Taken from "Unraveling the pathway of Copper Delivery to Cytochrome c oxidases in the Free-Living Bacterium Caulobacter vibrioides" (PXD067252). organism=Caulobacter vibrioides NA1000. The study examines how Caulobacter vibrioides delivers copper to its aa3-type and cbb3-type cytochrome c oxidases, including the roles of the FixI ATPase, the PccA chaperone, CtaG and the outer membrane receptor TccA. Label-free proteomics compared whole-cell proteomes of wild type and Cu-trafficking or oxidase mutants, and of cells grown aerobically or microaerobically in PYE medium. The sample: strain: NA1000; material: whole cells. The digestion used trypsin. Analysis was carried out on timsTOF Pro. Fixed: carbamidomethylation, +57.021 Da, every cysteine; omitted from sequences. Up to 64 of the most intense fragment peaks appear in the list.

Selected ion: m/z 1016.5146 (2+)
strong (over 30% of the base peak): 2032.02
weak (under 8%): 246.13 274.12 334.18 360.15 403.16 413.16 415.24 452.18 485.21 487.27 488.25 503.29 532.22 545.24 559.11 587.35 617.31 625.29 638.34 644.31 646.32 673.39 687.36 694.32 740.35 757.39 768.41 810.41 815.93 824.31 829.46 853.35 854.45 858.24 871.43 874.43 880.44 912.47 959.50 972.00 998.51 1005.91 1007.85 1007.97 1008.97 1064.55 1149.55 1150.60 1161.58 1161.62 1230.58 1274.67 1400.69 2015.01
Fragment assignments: 503.29 -> y(4); 1161.58 -> y(10); 1274.67 -> y(11); 274.12 -> b(2); 403.16 -> b(3); 545.24 -> b(5); 644.31 -> b(6); 871.43 -> b(8); 1230.58 -> b(11); 740.35 -> b(7)-H2O; 246.13 -> a(2); 2032.02 -> precursor
Sequences that fit: {"CIEAAVNLPFDEGLKAER": "99%"}
PTMs: only the fixed ones
Calculated mass: 2031.0095 Da
Precursor error: +2.5 ppm
Intensity explained: 67%
Measured neutral mass: 2031.015 Da